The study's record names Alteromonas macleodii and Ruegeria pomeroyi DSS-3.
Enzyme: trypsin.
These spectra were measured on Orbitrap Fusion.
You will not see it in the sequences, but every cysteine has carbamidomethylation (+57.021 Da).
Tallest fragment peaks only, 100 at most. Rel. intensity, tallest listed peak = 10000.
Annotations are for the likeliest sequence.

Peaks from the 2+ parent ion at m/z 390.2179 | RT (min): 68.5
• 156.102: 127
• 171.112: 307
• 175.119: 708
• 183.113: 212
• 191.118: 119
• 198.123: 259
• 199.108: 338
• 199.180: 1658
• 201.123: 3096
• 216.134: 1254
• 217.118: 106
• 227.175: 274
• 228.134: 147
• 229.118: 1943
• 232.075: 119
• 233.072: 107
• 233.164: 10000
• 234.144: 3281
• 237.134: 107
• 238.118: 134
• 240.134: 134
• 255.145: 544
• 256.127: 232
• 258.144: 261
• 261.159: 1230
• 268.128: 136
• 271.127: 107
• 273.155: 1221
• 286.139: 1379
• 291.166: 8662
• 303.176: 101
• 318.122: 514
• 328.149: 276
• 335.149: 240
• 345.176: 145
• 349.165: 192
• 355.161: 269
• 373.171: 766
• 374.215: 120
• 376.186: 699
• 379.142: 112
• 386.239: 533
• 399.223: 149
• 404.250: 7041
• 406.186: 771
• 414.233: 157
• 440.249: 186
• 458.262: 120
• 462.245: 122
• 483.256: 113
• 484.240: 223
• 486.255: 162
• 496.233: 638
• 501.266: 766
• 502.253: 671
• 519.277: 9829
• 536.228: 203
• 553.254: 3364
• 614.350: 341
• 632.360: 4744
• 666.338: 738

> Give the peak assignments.
234.144 y2
291.166 y3
404.250 y4
519.277 y5
632.360 y6
261.159 b2
376.186 b3
216.134 y2-H2O
217.118 y2-NH3
273.155 y3-H2O
386.239 y4-H2O
501.266 y5-H2O
502.253 y5-NH3
614.350 y6-H2O
233.164 a2
171.112 int. IG
201.123 int. LD-CO
229.118 int. LD
240.134 int. IGS-H2O
258.144 int. IGS
286.139 int. DIG
373.171 int. DIGS
399.223 int. LDIG

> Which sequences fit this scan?
* FLDIGSK	near certain

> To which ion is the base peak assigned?
The annotation at m/z 233.164 is a2, which stands for the first 2 residues (FL), charge 1+, minus CO.